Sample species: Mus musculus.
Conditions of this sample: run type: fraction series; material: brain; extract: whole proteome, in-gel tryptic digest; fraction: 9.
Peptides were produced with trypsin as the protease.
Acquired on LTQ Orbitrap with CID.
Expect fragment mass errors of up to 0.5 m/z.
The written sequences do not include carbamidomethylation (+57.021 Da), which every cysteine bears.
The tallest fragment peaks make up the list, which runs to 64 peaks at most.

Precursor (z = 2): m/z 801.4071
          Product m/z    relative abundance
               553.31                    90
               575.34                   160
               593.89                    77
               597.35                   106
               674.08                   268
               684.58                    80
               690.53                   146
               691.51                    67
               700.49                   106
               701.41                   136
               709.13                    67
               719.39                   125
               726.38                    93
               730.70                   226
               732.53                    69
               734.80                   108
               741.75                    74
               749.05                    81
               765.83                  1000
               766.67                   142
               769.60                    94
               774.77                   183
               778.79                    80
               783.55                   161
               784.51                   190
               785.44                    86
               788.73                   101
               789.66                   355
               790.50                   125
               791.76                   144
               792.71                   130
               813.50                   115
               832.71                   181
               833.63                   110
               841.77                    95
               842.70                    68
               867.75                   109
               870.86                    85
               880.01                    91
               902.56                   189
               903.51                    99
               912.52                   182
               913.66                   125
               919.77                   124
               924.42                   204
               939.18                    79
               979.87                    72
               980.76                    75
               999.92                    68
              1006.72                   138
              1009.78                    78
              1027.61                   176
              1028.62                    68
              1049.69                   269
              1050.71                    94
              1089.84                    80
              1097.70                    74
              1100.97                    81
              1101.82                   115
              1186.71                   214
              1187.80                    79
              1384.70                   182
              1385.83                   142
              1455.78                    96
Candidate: AALCHFIVDELN(deam)AK
Assignment confidence: fairly confident
Close rivals: none
Chemical formula: C71H112N18O22S
Precursor mass error: +4.8 ppm
Share of listed intensity explained: 53%
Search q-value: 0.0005
Order not fixed by the main ion series: E10-N12
Peaks accounted for: 575.34 y5; 690.53 y6; 789.66 y7; 902.56 y8; 1049.69 y9; 1186.71 y10; 593.89 y10++; 674.08 y11++; 730.70 y12++; 765.83 y13++; 553.31 b5; 700.49 b6; 813.50 b7; 912.52 b8; 1027.61 b9; 1384.70 b12; 1455.78 b13; 691.51 y6 M+1; 790.50 y7 M+1; 903.51 y8 M+1; 913.66 b8 M+1; 1028.62 b9 M+1; 1050.71 y9 M+1; 1187.80 y10 M+1; 1385.83 b12 M+1